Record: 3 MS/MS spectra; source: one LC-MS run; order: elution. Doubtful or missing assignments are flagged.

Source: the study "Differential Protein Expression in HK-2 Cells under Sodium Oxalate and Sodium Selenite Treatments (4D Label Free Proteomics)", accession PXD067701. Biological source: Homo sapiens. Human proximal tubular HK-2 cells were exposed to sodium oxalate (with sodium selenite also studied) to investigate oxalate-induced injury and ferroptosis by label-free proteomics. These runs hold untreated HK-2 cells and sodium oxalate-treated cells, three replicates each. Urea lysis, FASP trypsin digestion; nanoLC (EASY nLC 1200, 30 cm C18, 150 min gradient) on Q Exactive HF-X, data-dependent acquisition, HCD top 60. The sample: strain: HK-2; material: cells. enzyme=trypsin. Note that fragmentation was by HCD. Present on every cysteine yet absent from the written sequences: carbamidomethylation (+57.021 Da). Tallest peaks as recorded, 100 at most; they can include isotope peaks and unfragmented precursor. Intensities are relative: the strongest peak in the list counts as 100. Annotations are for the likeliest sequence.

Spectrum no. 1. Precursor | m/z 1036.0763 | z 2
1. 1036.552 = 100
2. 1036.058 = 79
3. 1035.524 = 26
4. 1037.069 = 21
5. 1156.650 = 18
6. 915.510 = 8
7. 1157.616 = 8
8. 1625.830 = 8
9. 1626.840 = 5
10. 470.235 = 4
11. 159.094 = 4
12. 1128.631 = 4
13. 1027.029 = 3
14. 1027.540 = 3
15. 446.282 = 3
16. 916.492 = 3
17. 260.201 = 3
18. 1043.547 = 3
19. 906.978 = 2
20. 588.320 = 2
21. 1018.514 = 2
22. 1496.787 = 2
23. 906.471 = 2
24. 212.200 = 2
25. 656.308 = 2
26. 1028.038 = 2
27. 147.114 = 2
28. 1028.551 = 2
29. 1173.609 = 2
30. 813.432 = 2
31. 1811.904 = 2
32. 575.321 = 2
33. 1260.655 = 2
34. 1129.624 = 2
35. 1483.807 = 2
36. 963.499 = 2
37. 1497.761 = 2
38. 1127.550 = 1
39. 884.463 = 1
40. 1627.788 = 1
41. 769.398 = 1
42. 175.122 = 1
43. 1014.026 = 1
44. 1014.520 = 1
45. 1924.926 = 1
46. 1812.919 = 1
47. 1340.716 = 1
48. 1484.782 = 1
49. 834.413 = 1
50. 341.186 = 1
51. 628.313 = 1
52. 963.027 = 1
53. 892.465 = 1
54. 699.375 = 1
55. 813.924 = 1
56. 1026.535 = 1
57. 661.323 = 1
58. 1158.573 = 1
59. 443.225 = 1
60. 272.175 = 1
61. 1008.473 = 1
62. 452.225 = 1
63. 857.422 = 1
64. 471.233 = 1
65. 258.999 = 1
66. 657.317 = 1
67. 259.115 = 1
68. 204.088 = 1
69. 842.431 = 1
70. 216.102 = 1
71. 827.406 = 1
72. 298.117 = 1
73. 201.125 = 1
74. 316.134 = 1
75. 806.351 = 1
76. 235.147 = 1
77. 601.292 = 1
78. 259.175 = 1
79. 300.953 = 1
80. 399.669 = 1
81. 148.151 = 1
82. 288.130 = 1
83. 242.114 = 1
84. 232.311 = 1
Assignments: 1156.650 (b12); 915.510 (y8); 1625.830 (b17); 1626.840 (b17 M+1); 159.094 (imm(W)); 446.282 (y3); 260.201 (y2); 1043.547 (b11); 906.978 (b18 2+ M+1); 588.320 (b6); 1496.787 (b16); 906.471 (b18 2+); 656.308 (internal PSGVEW); 147.114 (y1); 813.432 (b17 2+); 1811.904 (b18); 575.321 (y4); 1483.807 (y14); 769.398 (b8-NH3); 1812.919 (b18 M+1); 1340.716 (b14); 341.186 (internal PSGV); 963.027 (b19 2+); 699.375 (b15 2+); 1026.535 (b11-NH3); 657.317 (internal PSGVEW M+1); 201.125 (b2); 242.114 (internal PSG)
Candidate: LSSSGRPTASVIPSGVEWIK
Match confidence: 99%
Molecular formula: C92H151N25O29 | Intensity explained: 21% | Protein match: Sulfide:quinone oxidoreductase, mitochondrial (SQOR, Q9Y6N5)

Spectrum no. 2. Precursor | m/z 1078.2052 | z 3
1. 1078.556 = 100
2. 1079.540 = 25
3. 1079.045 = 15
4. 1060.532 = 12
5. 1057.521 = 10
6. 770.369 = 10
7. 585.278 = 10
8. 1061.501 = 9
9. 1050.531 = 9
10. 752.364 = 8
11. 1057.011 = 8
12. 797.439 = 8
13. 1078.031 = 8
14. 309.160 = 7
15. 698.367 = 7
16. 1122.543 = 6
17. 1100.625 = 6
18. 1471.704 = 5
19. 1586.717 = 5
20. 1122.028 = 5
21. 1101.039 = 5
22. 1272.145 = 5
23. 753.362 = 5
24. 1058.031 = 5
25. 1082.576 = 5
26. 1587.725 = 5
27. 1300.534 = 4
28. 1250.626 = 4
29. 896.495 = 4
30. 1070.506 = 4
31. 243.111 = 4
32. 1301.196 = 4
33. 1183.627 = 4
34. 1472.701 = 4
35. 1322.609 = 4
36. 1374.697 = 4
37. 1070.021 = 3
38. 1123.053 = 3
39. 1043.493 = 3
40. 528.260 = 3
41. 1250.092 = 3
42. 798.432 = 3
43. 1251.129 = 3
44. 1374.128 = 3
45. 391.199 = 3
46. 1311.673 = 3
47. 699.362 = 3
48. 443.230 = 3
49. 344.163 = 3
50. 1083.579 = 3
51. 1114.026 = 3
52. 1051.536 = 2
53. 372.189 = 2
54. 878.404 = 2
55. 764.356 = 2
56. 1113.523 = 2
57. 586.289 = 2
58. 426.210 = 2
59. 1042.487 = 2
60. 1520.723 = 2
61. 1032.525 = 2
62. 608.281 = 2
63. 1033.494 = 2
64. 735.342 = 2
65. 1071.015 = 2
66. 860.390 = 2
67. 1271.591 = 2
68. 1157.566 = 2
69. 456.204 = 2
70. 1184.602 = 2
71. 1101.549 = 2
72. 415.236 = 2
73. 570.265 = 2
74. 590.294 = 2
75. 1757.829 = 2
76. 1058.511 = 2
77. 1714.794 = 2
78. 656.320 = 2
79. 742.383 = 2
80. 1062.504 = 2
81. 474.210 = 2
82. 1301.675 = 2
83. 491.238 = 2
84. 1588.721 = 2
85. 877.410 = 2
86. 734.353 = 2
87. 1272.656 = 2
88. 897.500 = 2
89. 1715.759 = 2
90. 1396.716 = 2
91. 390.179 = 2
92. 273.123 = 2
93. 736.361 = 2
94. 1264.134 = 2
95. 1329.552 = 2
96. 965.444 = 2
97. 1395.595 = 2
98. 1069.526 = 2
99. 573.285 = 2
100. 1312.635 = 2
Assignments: 585.278 (y5); 797.439 (y7); 698.367 (y6); 1471.704 (y13); 1586.717 (y14); 1122.028 (y20 2+); 1082.576 (y9); 1587.725 (y14 M+1); 896.495 (y8); 243.111 (internal NGA); 1183.627 (y10); 1472.701 (y13 M+1); 1070.021 (y19-NH3 2+); 528.260 (y4); 391.199 (y3); 1311.673 (y12); 443.230 (b5); 1083.579 (y9 M+1); 1114.026 (y20-NH3 2+ M+1); 372.189 (b4); 1113.523 (y20-NH3 2+); 1520.723 (b29-H2O 2+); 860.390 (b9-NH3); 1271.591 (y23 2+); 1157.566 (b12-NH3); 590.294 (b6); 1757.829 (y15); 1588.721 (y14 M+2); 877.410 (b9); 897.500 (y8 M+1); 390.179 (internal NGAF); 736.361 (y13 2+); 1069.526 (y19-H2O 2+)
Candidate: VTNGAFTGEISPGMIK(+43.01)DCGATWVVLGHSER
Match confidence: 80%

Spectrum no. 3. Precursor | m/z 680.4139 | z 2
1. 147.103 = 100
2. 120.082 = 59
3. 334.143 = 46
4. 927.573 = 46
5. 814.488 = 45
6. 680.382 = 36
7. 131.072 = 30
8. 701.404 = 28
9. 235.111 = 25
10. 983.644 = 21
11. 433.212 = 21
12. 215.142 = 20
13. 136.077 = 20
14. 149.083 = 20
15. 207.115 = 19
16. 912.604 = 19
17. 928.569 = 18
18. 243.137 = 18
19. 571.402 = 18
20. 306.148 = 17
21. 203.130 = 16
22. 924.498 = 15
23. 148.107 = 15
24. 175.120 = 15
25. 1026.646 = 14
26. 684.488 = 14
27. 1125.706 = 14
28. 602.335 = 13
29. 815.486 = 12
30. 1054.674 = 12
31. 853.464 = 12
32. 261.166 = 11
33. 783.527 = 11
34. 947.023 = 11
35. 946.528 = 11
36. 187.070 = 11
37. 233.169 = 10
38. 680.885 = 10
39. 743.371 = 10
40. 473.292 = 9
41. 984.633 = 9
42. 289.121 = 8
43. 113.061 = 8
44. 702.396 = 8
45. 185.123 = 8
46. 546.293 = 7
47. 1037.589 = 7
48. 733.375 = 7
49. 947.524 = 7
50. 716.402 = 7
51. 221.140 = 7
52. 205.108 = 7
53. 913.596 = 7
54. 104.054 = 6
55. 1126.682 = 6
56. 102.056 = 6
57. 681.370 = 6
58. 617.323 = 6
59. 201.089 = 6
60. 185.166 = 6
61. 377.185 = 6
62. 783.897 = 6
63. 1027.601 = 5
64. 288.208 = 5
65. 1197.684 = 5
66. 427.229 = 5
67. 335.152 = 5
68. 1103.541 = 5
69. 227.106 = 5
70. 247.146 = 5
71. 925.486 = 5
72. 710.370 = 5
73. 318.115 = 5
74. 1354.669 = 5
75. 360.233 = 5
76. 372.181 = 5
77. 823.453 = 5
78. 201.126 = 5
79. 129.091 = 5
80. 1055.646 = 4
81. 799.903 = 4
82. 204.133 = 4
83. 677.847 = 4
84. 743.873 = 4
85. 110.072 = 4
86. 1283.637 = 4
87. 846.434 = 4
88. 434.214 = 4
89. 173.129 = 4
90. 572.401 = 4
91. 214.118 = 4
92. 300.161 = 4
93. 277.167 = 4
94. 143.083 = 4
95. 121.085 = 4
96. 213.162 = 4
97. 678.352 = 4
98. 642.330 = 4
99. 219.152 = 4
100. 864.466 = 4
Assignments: 235.111 (b2); 983.644 (y9); 136.077 (imm(Y)); 207.115 (a2); 912.604 (y8); 571.402 (y5); 306.148 (b3); 175.120 (y1); 684.488 (y6); 1125.706 (y11); 1054.674 (y10); 102.056 (imm(E)); 377.185 (b4); 288.208 (y2); 846.434 (b9); 572.401 (y5 M+1)
Candidate: YAAAAEVLGLILR
Match confidence: 99%
Molecular formula: C63H106N16O17 | Intensity explained: 18% | Protein match: DNA-dependent protein kinase catalytic subunit (PRKDC, P78527)